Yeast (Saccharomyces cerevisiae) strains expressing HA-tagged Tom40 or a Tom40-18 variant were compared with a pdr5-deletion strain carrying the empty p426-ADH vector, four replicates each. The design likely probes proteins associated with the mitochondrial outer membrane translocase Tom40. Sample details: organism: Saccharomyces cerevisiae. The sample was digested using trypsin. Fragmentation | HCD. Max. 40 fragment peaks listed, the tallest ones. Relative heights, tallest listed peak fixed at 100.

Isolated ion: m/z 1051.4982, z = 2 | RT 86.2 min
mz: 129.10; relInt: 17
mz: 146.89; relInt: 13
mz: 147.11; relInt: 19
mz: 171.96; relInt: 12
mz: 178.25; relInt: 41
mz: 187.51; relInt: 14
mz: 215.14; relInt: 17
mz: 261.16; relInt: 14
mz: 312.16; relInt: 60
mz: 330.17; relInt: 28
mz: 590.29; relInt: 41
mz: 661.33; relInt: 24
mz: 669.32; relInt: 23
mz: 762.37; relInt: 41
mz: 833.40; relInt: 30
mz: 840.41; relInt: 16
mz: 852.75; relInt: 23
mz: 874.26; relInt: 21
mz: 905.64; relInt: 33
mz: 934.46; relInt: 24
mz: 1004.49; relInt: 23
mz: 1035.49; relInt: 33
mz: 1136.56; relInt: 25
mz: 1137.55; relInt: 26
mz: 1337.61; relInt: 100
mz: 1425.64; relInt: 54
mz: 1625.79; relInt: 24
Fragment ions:
ion	m/z
b3-H2O	312.16
y14	1425.64
y7	762.37
y5	590.29
y10	1035.49
y8	833.40
b3	330.17
y11+i	1137.55
y11	1136.56
y6	661.33
y9	934.46
y16	1625.79
y1	147.11
int TL	215.14
y1-H2O	129.10
y2	261.16
Proposed sequence: DTLFSLSSDTTTATATNNNK
How sure: 99%
Modifications: none
Chemical formula: C86H140N24O37
Monoisotopic mass: 2100.9811 Da
Error: +0.3 ppm
Share of listed intensity explained: 60%
Bond coverage: 12 of 19
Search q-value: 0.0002
Precursor neutral mass: 2100.982 Da